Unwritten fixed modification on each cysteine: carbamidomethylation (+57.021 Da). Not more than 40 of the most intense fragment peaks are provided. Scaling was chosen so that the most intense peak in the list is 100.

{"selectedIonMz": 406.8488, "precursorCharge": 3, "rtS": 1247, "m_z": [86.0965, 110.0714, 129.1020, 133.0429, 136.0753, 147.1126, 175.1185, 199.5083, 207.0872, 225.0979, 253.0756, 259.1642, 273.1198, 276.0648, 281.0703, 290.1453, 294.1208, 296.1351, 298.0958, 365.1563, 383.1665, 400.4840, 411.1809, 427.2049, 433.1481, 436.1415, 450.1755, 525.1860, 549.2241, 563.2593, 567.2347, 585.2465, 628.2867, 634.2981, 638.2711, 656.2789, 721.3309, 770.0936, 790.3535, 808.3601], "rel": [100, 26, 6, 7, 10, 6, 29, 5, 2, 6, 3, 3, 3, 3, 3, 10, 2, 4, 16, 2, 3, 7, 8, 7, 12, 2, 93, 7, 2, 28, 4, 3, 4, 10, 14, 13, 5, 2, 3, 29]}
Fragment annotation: 175.1185 [y1 +R], 290.1453 [y2 +D], 450.1755 [y3 +C], 563.2593 [y4 +I], 634.2981 [y5 +A], 721.3309 [y6 +S], 808.3601 [y7 +S], 411.1809 [b3 +LCH], 585.2465 [b5 +SS], 656.2789 [b6 +A], 273.1198 [y2-NH3], 433.1481 [y3-NH3], 790.3535 [y7-H2O], 567.2347 [b5-H2O], 638.2711 [b6-H2O], 628.2867 [a6], 207.0872 [internal-HS-H2O], 225.0979 [internal-HS], 276.0648 [internal-CD], 298.0958 [internal-CH], 383.1665 [internal-HSSA], 86.0965 [imm. L/I], 110.0714 [imm. H], 133.0429 [imm. C(cam)]
Leading candidate: LCHSSAICDR (firm, 99%)
PTMs: only the fixed ones
Formula: C47H79N17O17S2
Calculated monoisotopic mass: 1217.5281 Da
Precursor mass error: -2.9 ppm
Bond coverage: 7 of 9
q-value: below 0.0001
Residues the ladder does not order: L1-H3

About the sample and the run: Sample from Schistosoma mansoni. The sample: material: esophageal fragment of adult worm; time: adult, 45 days after mouse infection. Proteins were subjected to digestion with trypsin. The peptides were measured on Q Exactive HF.